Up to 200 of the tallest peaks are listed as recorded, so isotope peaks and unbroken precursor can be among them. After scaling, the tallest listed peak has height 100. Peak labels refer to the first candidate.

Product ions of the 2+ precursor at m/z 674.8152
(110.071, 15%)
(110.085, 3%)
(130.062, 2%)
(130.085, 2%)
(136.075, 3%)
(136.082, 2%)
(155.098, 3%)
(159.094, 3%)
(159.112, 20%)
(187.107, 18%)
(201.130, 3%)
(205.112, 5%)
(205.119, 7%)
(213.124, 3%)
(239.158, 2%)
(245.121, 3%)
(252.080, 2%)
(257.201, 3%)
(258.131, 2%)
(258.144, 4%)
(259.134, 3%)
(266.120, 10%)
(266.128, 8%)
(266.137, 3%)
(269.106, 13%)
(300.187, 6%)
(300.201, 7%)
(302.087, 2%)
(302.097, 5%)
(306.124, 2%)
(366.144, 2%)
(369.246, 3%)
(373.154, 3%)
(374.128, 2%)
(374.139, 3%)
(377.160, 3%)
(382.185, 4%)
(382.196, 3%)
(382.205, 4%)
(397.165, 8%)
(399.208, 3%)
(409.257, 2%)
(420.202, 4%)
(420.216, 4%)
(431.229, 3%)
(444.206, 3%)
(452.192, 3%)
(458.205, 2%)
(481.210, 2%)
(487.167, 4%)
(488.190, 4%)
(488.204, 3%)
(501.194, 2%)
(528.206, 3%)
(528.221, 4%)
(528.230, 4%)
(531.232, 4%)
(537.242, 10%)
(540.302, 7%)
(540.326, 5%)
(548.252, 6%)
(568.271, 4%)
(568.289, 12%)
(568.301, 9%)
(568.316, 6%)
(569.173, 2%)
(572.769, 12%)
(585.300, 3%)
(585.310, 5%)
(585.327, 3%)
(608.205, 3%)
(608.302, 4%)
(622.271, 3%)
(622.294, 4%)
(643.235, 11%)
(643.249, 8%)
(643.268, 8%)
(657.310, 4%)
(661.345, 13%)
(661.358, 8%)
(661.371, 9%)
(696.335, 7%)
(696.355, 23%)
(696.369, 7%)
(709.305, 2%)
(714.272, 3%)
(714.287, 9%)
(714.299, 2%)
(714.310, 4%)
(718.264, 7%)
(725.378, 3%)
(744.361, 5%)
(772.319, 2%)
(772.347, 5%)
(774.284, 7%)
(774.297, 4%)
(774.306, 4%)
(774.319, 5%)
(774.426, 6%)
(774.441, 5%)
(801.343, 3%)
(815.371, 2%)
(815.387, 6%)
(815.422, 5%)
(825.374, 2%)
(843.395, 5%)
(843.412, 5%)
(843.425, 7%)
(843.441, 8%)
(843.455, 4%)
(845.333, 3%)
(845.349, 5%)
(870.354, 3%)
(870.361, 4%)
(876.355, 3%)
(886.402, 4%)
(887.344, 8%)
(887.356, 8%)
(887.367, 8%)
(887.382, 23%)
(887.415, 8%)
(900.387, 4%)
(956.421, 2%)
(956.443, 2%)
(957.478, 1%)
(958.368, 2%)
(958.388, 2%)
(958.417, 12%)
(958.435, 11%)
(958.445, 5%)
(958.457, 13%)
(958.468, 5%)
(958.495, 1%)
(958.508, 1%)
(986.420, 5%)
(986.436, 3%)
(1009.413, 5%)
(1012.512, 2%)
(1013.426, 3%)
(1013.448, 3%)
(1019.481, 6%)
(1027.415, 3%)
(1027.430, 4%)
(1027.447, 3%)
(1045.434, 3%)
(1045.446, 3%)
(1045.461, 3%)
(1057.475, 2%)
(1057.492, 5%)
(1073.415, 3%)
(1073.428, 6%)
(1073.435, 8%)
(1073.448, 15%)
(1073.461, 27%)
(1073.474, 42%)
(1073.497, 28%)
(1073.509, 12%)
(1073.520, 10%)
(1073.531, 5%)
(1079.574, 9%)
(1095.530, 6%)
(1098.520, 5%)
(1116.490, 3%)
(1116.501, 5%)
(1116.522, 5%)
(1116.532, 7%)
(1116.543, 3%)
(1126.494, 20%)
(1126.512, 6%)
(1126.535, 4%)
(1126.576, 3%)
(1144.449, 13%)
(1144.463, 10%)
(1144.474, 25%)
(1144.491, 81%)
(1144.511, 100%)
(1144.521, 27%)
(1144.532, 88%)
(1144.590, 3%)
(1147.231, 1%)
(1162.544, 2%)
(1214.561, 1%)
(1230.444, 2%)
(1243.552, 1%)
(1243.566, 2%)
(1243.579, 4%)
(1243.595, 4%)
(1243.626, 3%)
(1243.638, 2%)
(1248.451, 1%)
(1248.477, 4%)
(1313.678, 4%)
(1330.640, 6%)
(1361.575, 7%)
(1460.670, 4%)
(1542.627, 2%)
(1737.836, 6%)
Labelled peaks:
b10: 1144.511
b9: 1073.474
b6: 696.355
b10-H2O: 1126.494
a2: 159.112
b2: 187.107
imm H: 110.071
b5: 568.289
b10 2+: 572.769
b9 2+: 537.242
internal-MHQ: 397.165
y2: 205.119
b3: 300.187
a7: 815.422
b7: 843.412
a10: 1116.522
internal-DDA: 302.097
b8: 958.445
internal-HQFD: 528.221
b11 2+: 622.294
y3-H2O: 258.144
b11: 1243.579
b9-H2O 2+: 528.230
y8-H2O: 900.387
b4: 431.229
y5-H2O: 488.204
y10: 1162.544
Assignment: SVLMHQFDDAVS 0.99
PTMs: none
Share of listed intensity explained: 25%
Bond coverage: 10 of 11
From protein: Calcium-transporting ATPase type 2C member 1 (ATP2C1, P98194)
Position in protein: 94-105
Species: Homo sapiens
Precursor neutral mass: 1347.616 Da
Residues whose order the peaks leave open: S1-V2

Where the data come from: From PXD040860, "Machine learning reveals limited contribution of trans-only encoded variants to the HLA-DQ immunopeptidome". The sample analysed here came from Homo sapiens. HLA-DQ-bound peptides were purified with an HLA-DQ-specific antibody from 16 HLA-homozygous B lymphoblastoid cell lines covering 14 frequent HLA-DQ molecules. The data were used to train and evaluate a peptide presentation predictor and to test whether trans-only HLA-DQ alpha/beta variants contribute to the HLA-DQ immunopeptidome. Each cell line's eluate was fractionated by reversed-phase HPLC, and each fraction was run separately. The peptides were analyzed without enzymatic digestion. Instrument | TripleTOF 5600.